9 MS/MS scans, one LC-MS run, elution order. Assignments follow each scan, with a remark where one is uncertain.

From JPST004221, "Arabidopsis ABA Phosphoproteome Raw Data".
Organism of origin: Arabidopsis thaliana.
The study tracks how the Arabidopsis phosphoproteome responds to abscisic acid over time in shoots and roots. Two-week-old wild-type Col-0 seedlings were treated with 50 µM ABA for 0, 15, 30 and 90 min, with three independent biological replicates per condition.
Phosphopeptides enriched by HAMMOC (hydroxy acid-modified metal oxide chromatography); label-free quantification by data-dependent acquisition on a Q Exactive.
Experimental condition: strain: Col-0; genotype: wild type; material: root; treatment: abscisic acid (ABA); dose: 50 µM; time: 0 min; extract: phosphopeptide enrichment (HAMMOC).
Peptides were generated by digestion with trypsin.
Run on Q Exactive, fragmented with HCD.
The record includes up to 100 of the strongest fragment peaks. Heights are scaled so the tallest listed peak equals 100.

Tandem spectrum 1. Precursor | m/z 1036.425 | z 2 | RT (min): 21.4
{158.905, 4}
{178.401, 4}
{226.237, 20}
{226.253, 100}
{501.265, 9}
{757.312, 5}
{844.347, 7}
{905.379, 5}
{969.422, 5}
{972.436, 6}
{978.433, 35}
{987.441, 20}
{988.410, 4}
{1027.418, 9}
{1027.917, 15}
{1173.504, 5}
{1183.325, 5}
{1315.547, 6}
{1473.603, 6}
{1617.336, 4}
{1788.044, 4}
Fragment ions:
501.265 → y4
1315.547 → y12
757.312 → b8
844.347 → b9
1173.504 → b12
1473.603 → b16-H3PO4
987.441 → precursor-H3PO4²⁺
1027.418 → precursor-H2O²⁺
1027.917 → precursor-NH3²⁺
Peptide: STEGSSHASSEISGSS[Phospho]PQEK, tentative / STEGSSHASSEISGS[Phospho]SPQEK, doubtful / STEGSSHASSEIS[Phospho]GSSPQEK, doubtful
The peaks do not settle the modification site.

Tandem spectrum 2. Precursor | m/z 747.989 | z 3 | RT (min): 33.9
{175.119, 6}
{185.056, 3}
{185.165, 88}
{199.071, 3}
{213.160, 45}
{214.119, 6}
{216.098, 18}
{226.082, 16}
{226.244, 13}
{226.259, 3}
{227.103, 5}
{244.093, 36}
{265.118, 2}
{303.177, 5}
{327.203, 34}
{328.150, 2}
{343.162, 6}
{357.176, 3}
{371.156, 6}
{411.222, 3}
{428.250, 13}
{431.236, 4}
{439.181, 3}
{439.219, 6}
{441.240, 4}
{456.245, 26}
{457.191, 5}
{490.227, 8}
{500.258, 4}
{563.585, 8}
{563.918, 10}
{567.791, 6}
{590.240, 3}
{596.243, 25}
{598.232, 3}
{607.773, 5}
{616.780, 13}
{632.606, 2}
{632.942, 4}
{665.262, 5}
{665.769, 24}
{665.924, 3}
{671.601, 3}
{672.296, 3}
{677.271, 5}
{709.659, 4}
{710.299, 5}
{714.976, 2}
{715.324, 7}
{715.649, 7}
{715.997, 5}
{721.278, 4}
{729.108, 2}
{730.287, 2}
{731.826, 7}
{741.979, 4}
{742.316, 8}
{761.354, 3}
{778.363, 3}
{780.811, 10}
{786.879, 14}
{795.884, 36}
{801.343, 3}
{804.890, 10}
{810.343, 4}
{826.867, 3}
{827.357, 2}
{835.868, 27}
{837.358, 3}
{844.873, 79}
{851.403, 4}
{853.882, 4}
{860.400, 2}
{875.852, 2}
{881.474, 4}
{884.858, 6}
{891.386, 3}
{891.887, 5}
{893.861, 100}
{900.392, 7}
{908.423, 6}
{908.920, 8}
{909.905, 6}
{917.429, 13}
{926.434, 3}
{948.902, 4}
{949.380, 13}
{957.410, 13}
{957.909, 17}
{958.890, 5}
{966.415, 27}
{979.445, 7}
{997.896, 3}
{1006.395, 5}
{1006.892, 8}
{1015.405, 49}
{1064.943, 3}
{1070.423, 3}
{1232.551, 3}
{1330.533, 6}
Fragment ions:
175.119 → y1
303.177 → y2
431.236 → y3
598.232 → y4
979.445 → y7
490.227 → y7²⁺
1330.533 → y10
665.769 → y10²⁺
730.287 → y11²⁺
780.811 → y12²⁺
893.861 → y14²⁺
1015.405 → y16²⁺
677.271 → y16³⁺
1064.943 → y17²⁺
710.299 → y17³⁺
213.160 → b2
327.203 → b3
456.245 → b4
500.258 → y4-H3PO4
881.474 → y7-H3PO4
441.240 → y7-H3PO4²⁺
1232.551 → y10-H3PO4
616.780 → y10-H3PO4²⁺
721.278 → y11-H2O²⁺
731.826 → y12-H3PO4²⁺
844.873 → y14-H3PO4²⁺
884.858 → y14-H2O²⁺
949.380 → y15-H2O²⁺
966.415 → y16-H3PO4²⁺
1006.395 → y16-H2O²⁺
1006.892 → y16-NH3²⁺
439.219 → b4-NH3
185.165 → a2
428.250 → a4
715.324 → precursor-H3PO4³⁺
741.979 → precursor-H2O³⁺
742.316 → precursor-NH3³⁺
214.119 → int(VN)
216.098 → int(NE-CO)
226.082 → int(NE-H2O)
227.103 → int(EP)
244.093 → int(NE)
328.150 → int(PET)
343.162 → int(VNE)
457.191 → int(EPET)
Peptide: LVNEPETEPSS[Phospho]PQRS[Phospho]QQR, leaning / LVNEPETEPS[Phospho]SPQRS[Phospho]QQR, doubtful
The peaks do not settle the modification site.

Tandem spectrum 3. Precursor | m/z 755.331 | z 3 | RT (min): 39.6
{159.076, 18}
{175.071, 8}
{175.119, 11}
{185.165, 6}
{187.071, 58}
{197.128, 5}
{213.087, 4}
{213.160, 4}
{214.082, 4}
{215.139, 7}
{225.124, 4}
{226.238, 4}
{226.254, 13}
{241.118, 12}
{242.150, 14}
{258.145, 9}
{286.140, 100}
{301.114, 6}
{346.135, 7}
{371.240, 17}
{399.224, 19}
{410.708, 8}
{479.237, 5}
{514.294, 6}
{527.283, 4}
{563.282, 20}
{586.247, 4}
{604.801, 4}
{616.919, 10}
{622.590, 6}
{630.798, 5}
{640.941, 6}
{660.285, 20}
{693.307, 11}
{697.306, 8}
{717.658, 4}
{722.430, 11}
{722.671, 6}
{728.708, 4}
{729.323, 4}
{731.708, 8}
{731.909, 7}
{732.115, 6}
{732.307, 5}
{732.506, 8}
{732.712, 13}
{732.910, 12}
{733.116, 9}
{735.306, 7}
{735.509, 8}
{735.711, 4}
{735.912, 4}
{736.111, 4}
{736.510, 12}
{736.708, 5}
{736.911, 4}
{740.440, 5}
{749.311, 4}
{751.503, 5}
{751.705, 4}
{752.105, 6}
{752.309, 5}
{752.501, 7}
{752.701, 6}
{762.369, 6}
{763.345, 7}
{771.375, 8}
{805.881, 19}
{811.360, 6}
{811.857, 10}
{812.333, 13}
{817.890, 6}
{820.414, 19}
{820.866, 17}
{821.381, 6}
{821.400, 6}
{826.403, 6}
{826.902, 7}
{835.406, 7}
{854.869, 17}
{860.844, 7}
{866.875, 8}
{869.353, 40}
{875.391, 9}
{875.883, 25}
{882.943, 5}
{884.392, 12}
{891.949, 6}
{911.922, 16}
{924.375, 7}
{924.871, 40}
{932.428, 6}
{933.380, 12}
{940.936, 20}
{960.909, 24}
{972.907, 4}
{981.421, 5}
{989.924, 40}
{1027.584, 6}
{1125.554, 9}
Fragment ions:
175.119 → y1
371.240 → y3
820.414 → y7
410.708 → y7²⁺
479.237 → y8²⁺
1125.554 → y10
563.282 → y10²⁺
697.306 → y12²⁺
812.333 → y14²⁺
869.353 → y15²⁺
933.380 → y16²⁺
989.924 → y17²⁺
660.285 → y17³⁺
693.307 → y18³⁺
187.071 → b2
286.140 → b3
399.224 → b4
527.283 → b5
722.430 → y7-H3PO4
1027.584 → y10-H3PO4
514.294 → y10-H3PO4²⁺
604.801 → y11-H3PO4²⁺
763.345 → y14-H3PO4²⁺
860.844 → y15-NH3²⁺
884.392 → y16-H3PO4²⁺
924.375 → y16-H2O²⁺
924.871 → y16-NH3²⁺
940.936 → y17-H3PO4²⁺
854.869 → b16-H2O²⁺
159.076 → a2
258.145 → a3
722.671 → precursor-H3PO4³⁺
185.165 → int(VL-CO)
197.128 → int(PV)
213.160 → int(VL)
242.150 → int(LQ)
Peptide: DAVLQNDDST[Phospho]PAHPGKS[Phospho]PVR, fairly confident
Matched intensity: 56%
Protein match: CDPK-related kinase 2 (CRK2, Q9LJL9)
Position in protein: 21-40

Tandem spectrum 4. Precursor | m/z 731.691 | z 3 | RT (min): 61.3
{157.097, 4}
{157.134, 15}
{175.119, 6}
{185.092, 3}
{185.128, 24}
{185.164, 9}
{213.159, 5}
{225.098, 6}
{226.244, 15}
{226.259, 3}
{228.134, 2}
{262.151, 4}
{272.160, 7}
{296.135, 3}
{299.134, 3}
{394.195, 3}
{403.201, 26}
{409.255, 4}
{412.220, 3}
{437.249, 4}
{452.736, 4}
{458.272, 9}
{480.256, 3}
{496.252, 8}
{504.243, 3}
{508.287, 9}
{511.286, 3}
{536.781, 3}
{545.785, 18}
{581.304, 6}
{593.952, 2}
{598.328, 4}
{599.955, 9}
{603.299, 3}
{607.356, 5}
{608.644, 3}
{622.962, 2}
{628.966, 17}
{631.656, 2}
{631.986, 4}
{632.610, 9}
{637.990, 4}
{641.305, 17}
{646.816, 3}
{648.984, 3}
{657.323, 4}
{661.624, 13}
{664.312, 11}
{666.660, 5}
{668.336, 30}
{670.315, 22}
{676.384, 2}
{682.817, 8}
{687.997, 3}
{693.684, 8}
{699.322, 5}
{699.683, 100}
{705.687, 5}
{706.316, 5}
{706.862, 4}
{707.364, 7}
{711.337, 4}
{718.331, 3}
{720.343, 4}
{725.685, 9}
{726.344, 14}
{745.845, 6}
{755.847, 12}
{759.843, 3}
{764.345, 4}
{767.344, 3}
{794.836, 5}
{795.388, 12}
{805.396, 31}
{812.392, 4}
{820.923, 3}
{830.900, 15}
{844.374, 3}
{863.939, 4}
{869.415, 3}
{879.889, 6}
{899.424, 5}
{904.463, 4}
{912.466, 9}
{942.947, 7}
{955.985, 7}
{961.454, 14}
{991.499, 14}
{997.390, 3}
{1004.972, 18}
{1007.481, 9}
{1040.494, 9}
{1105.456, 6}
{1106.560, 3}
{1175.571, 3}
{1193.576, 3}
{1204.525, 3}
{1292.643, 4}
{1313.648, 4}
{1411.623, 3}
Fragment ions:
175.119 → y1
262.151 → y2
458.272 → y4
767.344 → y7
997.390 → y9
1411.623 → y13
706.316 → y13²⁺
755.847 → y14²⁺
812.392 → y15²⁺
869.415 → y16²⁺
961.454 → y18²⁺
641.305 → y18³⁺
1004.972 → y19²⁺
670.315 → y19³⁺
1040.494 → y20²⁺
185.128 → b2
272.160 → b3
598.328 → y6-H3PO4
899.424 → y9-H3PO4
1313.648 → y13-H3PO4
657.323 → y13-H3PO4²⁺
706.862 → y14-H3PO4²⁺
863.939 → y17-H3PO4²⁺
912.466 → y18-H3PO4²⁺
955.985 → y19-H3PO4²⁺
991.499 → y20-H3PO4²⁺
157.134 → a2
725.685 → precursor-H2O³⁺
299.134 → int(PSN)
412.220 → int(PSNI)
511.286 → int(PSNIV)
Peptide: IASPSNIVANTKDDAAS[Phospho]PVSR, confident
Matched intensity: 31%
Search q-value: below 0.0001

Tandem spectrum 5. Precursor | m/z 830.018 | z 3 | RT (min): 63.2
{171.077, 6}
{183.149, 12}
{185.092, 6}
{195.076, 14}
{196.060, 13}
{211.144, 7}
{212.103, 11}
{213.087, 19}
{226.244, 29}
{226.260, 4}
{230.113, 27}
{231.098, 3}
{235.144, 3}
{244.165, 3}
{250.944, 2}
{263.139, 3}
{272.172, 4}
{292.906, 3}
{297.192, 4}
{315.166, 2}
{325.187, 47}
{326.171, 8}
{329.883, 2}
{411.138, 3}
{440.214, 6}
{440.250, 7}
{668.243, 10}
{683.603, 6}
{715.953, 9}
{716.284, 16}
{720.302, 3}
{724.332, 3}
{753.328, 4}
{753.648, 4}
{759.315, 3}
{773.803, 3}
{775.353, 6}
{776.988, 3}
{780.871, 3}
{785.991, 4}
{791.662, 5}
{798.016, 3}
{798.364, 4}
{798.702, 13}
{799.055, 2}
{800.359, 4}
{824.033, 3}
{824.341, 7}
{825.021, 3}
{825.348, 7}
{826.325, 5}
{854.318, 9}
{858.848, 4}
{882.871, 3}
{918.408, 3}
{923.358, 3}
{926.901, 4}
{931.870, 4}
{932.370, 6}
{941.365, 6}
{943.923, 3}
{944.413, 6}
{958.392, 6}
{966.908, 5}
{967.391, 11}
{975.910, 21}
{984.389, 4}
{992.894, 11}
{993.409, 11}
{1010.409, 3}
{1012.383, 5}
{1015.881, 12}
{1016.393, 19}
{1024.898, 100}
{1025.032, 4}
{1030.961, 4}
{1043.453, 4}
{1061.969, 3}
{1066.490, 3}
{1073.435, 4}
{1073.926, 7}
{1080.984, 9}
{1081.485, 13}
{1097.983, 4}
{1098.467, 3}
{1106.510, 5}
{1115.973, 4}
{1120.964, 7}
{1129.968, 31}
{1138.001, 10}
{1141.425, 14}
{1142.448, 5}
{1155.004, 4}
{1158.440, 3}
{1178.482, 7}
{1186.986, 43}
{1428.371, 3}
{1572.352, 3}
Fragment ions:
230.113 → y2
440.250 → y4
411.138 → b3
668.243 → b5
854.318 → b6
941.365 → b7
1012.383 → b8
1141.425 → b9
931.870 → b15²⁺
967.391 → b16²⁺
1024.898 → b17²⁺
1073.435 → b18²⁺
1129.968 → b19²⁺
1186.986 → b20²⁺
212.103 → y2-H2O
213.087 → y2-NH3
325.187 → y3-H2O
326.171 → y3-NH3
825.348 → y8-NH3
966.908 → y17-NH3²⁺
1030.961 → y18-NH3²⁺
923.358 → b7-H2O
1043.453 → b9-H3PO4
858.848 → b14-NH3²⁺
882.871 → b15-H3PO4²⁺
918.408 → b16-H3PO4²⁺
958.392 → b16-H2O²⁺
975.910 → b17-H3PO4²⁺
1015.881 → b17-H2O²⁺
1016.393 → b17-NH3²⁺
1080.984 → b19-H3PO4²⁺
1120.964 → b19-H2O²⁺
1138.001 → b20-H3PO4²⁺
1178.482 → b20-NH3²⁺
826.325 → a6
984.389 → a8
824.341 → precursor-NH3³⁺
183.149 → int(PL-CO)
211.144 → int(PL)
440.214 → int(DPLN)
932.370 → b15²⁺ 13C
1081.485 → b19-H3PO4²⁺ 13C
Peptide: SRS[Phospho]QEWSAEKEM[Oxidation]TSEADPLNP, leaning / S[Phospho]RSQEWSAEKEM[Oxidation]TSEADPLNP, doubtful
The peaks do not settle the modification site.

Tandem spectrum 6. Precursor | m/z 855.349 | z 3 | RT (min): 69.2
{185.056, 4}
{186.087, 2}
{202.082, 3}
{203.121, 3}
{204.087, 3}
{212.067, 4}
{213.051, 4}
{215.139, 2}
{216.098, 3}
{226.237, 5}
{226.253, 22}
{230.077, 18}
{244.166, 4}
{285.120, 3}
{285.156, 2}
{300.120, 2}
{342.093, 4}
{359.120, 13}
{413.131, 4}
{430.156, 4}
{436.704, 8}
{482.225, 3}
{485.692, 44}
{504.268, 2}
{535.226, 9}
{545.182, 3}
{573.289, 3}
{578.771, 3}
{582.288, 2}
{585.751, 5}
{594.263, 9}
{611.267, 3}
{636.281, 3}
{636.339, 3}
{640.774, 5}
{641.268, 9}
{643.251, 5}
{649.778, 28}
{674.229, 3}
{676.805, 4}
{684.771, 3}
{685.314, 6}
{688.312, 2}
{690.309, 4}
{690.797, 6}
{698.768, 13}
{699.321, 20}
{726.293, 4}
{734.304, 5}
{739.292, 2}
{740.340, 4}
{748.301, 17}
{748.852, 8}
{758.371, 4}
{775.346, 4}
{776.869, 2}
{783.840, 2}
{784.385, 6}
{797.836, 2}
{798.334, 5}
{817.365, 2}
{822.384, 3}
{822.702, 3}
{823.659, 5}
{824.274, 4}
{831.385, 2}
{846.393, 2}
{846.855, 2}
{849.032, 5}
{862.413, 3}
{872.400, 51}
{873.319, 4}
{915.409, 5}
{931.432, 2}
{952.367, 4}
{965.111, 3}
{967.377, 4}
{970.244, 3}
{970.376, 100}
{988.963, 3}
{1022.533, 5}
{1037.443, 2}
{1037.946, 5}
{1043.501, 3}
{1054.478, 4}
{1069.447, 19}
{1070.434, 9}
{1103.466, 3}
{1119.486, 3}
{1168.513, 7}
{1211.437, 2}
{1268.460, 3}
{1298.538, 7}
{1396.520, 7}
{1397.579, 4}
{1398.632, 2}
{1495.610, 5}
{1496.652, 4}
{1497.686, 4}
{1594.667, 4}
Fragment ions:
504.268 → y4
873.319 → y7
970.376 → y8
485.692 → y8²⁺
1069.447 → y9
535.226 → y9²⁺
1168.513 → y10
1103.466 → y19²⁺
230.077 → b2
359.120 → b3
430.156 → b4
545.182 → b5
674.229 → b6
915.409 → b8
1211.437 → b10
1268.460 → b11
1396.520 → b12
698.768 → b12²⁺
1495.610 → b13
748.301 → b13²⁺
1594.667 → b14
797.836 → b14²⁺
573.289 → y5-H3PO4
688.312 → y6-H3PO4
775.346 → y7-H3PO4
872.400 → y8-H3PO4
952.367 → y8-H2O
436.704 → y8-H3PO4²⁺
1054.478 → y19-H3PO4²⁺
212.067 → b2-H2O
213.051 → b2-NH3
342.093 → b3-NH3
413.131 → b4-NH3
585.751 → b11-H3PO4²⁺
1298.538 → b12-H3PO4
649.778 → b12-H3PO4²⁺
699.321 → b13-H3PO4²⁺
739.292 → b13-H2O²⁺
748.852 → b14-H3PO4²⁺
202.082 → a2
822.702 → precursor-H3PO4³⁺
186.087 → int(GQ)
285.156 → int(GQV)
300.120 → int(PSD)
Peptide: DNEADEKIS[Phospho]EGQVVPSDS[Phospho]LEDK, fairly confident / DNEADEKIS[Phospho]EGQVVPS[Phospho]DSLEDK, doubtful
The peaks do not settle the modification site.
Matched intensity: 67%
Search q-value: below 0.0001

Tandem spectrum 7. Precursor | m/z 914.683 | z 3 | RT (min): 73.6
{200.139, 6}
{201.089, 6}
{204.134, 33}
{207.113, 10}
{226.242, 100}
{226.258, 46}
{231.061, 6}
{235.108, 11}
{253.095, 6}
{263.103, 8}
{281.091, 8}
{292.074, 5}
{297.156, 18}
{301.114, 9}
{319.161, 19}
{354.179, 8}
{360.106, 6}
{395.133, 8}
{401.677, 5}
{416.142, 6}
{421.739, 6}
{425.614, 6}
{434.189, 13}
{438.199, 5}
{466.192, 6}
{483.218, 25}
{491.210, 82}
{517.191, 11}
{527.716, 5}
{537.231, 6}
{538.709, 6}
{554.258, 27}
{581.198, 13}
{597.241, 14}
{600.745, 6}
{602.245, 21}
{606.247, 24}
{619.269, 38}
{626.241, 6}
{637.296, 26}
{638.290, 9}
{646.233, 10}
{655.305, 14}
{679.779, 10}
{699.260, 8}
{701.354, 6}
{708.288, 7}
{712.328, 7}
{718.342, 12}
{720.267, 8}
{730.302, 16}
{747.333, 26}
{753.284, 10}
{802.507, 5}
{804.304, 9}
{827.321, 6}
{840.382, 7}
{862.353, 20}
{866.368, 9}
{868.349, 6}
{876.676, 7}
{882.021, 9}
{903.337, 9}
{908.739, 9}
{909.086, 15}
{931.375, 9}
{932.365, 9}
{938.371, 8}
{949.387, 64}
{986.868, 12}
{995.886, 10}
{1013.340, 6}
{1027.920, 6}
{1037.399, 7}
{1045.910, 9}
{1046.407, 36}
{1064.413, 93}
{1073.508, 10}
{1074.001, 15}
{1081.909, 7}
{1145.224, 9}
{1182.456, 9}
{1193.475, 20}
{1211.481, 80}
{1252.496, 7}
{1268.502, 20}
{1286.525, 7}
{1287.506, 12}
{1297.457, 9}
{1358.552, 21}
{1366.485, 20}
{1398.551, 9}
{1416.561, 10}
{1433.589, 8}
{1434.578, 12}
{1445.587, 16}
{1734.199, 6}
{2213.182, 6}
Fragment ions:
204.134 → y2
319.161 → y3
434.189 → y4
491.210 → y5
619.269 → y6
747.333 → y7
862.353 → y8
949.387 → y9
1064.413 → y10
1211.481 → y11
606.247 → y11²⁺
1358.552 → y12
679.779 → y12²⁺
1445.587 → y13
1045.910 → y19²⁺
281.091 → b2
395.133 → b3
581.198 → b5
753.284 → b7
938.371 → b9
1297.457 → b12
602.245 → y6-NH3
730.302 → y7-NH3
931.375 → y9-H2O
932.365 → y9-NH3
466.192 → y9-H2O²⁺
1046.407 → y10-H2O
1193.475 → y11-H2O
597.241 → y11-H2O²⁺
986.868 → y18-NH3²⁺
1037.399 → y19-NH3²⁺
297.156 → b3-H3PO4
354.179 → b4-H3PO4
483.218 → b5-H3PO4
554.258 → b6-H3PO4
655.305 → b7-H3PO4
712.328 → b8-H3PO4
840.382 → b9-H3PO4
1286.525 → b13-H3PO4
1366.485 → b13-H2O
1433.589 → b14-H3PO4
253.095 → a2
882.021 → precursor-H3PO4³⁺
201.089 → int(EA)
207.113 → int(SF-CO)
231.061 → int(DD)
235.108 → int(SF)
263.103 → int(FD)
301.114 → int(NGE)
360.106 → int(DDE)
416.142 → int(GQDD)
Peptide: S[Phospho]LNGEATGQDDESFFDSDQQGDDGK, confident
Matched intensity: 64%
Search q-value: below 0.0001

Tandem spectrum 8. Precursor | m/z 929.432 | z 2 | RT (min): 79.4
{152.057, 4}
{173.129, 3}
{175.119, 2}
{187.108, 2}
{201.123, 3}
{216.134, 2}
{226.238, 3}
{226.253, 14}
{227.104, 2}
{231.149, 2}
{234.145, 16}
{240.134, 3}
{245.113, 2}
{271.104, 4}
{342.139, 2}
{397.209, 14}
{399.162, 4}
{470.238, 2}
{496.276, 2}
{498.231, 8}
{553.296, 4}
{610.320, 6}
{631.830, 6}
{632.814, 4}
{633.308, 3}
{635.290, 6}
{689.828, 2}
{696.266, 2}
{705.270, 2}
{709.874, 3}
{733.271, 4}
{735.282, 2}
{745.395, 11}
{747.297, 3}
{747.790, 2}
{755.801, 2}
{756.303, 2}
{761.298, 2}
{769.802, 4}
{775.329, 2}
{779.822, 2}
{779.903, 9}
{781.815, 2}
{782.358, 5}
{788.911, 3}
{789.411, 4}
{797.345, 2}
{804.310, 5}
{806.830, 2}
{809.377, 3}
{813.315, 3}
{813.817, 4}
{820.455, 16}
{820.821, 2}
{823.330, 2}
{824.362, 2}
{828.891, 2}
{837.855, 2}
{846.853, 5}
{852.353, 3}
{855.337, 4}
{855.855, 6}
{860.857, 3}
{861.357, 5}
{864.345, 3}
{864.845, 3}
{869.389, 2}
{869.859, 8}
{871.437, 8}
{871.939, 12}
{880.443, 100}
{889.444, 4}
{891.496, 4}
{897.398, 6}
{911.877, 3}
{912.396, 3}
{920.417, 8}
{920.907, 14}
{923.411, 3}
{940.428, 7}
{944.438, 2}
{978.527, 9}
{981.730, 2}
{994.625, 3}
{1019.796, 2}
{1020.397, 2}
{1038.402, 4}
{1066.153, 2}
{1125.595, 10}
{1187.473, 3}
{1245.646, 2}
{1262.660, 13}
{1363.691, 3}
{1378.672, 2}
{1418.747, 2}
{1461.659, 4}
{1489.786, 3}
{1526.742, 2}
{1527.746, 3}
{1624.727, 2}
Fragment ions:
234.145 → y2
397.209 → y3
496.276 → y4
553.296 → y5
610.320 → y6
820.455 → y8
891.496 → y9
978.527 → y10
1125.595 → y11
1262.660 → y12
631.830 → y12²⁺
1418.747 → y14
709.874 → y14²⁺
1489.786 → y15
745.395 → y15²⁺
828.891 → y16²⁺
733.271 → b7
1038.402 → b10
1461.659 → b15
1624.727 → b16
216.134 → y2-H2O
1245.646 → y12-NH3
779.903 → y16-H3PO4²⁺
271.104 → b3-H3PO4
342.139 → b4-H3PO4
399.162 → b5-H3PO4
498.231 → b6-H3PO4
635.290 → b7-H3PO4
782.358 → b8-H3PO4
869.389 → b9-H3PO4
940.428 → b10-H3PO4
1020.397 → b10-H2O
632.814 → b14-H3PO4²⁺
1363.691 → b15-H3PO4
1526.742 → b16-H3PO4
705.270 → a7
880.443 → precursor-H3PO4²⁺
920.417 → precursor-H2O²⁺
920.907 → precursor-NH3²⁺
1527.746 → b16-H3PO4 13C
Peptide: SNS[Phospho]AGVHFSAPLGGVYSK, fairly confident / S[Phospho]NSAGVHFSAPLGGVYSK, doubtful
The peaks do not settle the modification site.
Matched intensity: 62%
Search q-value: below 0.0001
Protein match: Protein phosphatase 2C 29 (PLL1, O82302)
Position in protein: 191-208

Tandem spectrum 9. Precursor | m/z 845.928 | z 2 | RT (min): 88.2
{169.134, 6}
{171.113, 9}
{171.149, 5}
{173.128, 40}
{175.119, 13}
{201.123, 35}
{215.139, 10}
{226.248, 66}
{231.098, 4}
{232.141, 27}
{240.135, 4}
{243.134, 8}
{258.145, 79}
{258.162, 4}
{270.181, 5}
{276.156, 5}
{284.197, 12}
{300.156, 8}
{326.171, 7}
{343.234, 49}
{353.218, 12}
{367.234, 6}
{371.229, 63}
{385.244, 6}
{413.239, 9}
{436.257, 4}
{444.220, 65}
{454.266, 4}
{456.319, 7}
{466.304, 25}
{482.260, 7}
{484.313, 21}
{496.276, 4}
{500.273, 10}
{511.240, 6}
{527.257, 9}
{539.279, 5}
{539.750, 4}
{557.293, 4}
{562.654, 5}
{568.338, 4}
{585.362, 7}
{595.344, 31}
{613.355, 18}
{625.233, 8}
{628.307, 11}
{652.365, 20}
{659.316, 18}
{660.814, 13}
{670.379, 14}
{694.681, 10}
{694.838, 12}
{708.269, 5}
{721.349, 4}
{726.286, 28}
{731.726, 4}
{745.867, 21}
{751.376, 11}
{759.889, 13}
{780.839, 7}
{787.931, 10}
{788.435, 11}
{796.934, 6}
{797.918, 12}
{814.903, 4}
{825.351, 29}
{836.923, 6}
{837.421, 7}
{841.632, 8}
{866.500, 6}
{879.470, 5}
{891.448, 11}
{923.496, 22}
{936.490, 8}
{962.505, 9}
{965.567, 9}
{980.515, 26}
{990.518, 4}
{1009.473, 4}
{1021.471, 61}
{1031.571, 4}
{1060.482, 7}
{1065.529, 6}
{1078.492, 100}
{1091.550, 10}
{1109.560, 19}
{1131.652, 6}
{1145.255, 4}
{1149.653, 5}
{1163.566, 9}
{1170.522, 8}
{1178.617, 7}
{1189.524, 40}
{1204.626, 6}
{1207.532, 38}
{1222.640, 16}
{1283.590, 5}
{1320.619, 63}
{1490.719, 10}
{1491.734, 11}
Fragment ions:
175.119 → y1
232.141 → y2
444.220 → y4
625.233 → y5
726.286 → y6
825.351 → y7
1021.471 → y9
511.240 → y9²⁺
1078.492 → y10
539.750 → y10²⁺
1207.532 → y11
1320.619 → y12
660.814 → y12²⁺
1490.719 → y14
745.867 → y14²⁺
201.123 → b2
258.145 → b3
371.229 → b4
484.313 → b5
613.355 → b6
670.379 → b7
866.500 → b9
965.567 → b10
527.257 → y5-H3PO4
628.307 → y6-H3PO4
708.269 → y6-H2O
923.496 → y9-H3PO4
980.515 → y10-H3PO4
1060.482 → y10-H2O
1109.560 → y11-H3PO4
1189.524 → y11-H2O
1222.640 → y12-H3PO4
240.135 → b3-H2O
353.218 → b4-H2O
466.304 → b5-H2O
595.344 → b6-H2O
652.365 → b7-H2O
1149.653 → b12-H3PO4
173.128 → a2
343.234 → a4
456.319 → a5
585.362 → a6
796.934 → precursor-H3PO4²⁺
836.923 → precursor-H2O²⁺
171.113 → int(GI)
215.139 → int(LE-CO)
243.134 → int(LE)
270.181 → int(VGI)
284.197 → int(GIL)
300.156 → int(LEG)
413.239 → int(GILE)
837.421 → precursor-H2O²⁺ 13C
1491.734 → y14 13C
Peptide: TVGILEGPVVTT[Phospho]PDGR, confident
Matched intensity: 75%
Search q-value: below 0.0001
Protein match: Probable E3 ubiquitin-protein ligase ARI5 (ARI5, Q8L829)
Position in protein: 113-128